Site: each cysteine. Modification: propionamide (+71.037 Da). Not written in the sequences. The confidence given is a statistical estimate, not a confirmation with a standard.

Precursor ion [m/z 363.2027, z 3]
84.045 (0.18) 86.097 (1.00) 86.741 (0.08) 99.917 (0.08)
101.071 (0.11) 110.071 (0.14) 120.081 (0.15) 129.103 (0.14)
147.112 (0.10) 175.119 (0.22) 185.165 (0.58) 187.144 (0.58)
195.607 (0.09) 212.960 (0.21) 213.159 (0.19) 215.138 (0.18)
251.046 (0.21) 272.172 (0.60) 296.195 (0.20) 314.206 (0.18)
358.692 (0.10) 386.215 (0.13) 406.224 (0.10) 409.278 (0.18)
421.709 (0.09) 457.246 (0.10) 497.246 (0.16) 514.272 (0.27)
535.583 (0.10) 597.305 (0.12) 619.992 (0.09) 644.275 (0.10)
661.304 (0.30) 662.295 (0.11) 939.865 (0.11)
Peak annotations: imm Q-NH3 (84.045) | imm L/I (86.097) | imm Q (101.071) | y_1 (175.119) | a_2 (185.165) | int. IT-CO (187.144) | b_2 (213.159) | int. IT (215.138) | y_2 (272.172) | b_3-H2O (296.195) | b_3 (314.206) | y_3 (386.215) | b_4-H2O (409.278) | y_4-NH3 (497.246) | y_4 (514.272) | y_5-CH4SO (597.305) | y_5-NH3 (644.275) | y_5 (661.304)
Peptide call: VITIM[Oxidation]QNPR
Match confidence: 99%
Modified residues: oxidation on M5; Monoisotopic mass: 1086.5856 Da; Precursor mass error: +0.6 ppm; Bonds covered: 7 of 8; Observed mass: 1086.586 Da

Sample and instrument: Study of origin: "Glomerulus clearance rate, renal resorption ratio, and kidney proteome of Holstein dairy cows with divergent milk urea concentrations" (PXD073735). The sample was prepared from Bos taurus. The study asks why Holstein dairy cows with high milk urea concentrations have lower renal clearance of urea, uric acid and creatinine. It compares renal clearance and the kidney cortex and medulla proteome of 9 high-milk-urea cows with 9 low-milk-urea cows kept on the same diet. Sample conditions: strain: German Holstein; material: kidney cortex and medulla; medium: total mixed ration, 15% crude protein. Proteins were proteolysed with trypsin. MS/MS acquired on Q Exactive HF.